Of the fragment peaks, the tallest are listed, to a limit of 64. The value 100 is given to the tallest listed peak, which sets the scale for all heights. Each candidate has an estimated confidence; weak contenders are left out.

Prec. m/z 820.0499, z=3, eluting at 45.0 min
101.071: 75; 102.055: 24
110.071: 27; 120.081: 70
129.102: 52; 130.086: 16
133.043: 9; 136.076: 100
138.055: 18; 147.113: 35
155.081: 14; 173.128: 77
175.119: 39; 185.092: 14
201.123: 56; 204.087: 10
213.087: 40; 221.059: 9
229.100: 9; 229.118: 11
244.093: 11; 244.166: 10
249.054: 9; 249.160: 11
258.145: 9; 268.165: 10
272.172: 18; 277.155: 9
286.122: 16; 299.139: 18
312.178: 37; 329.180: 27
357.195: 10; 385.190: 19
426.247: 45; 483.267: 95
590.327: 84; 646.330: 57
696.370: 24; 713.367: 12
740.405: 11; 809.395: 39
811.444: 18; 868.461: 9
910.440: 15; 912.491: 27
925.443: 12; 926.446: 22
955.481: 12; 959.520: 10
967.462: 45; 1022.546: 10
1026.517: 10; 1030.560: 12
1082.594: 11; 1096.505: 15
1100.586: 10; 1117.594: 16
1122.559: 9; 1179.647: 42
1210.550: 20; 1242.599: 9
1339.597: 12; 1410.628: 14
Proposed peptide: SIQPMGVSFTAENEGTYYGPPGR
Certainty: 99%
Molecular formula: C108H160N28O36S; Mass error: +0.3 ppm; Intensity explained: 55%; Backbone bonds with an ion: 14 of 22; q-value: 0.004; From protein: Ceruloplasmin (Cp, Q61147); Precursor neutral mass: 2457.128 Da; Stretches of unproven order: S1-I2, P4-V7, S8-T10, P20-G22
Peaks accounted for:
Imm-Q	101.071
Imm-E	102.055
Imm-F	120.081
Imm-Y	136.076
internal-GP	155.081
a2+	173.128
y1+	175.119
b2+	201.123
internal-PM	229.100
internal-EN	244.093
internal-PMG	286.122
b3+	329.180
internal-PMGV	385.190
y4+	426.247
y5+	483.267
y6+	646.330
b7+	713.367
y7+	809.395
y8+	910.440
y9+	967.462
y10+	1096.505
y11+	1210.550
y12+	1339.597
y13+	1410.628

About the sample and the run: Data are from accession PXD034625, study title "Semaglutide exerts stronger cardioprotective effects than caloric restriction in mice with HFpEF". Species sampled: Mus musculus. Proteins from plasma digested with trypsin, peptides fractionated offline (Dionex Ultimate 3000), separated by Easy-nLC 1200 and measured on Orbitrap Exploris 480 or Q Exactive HF; DDA library runs, DIA for samples. Experimental condition: material: blood plasma. Digested with trypsin. Method used for fragmentation: HCD.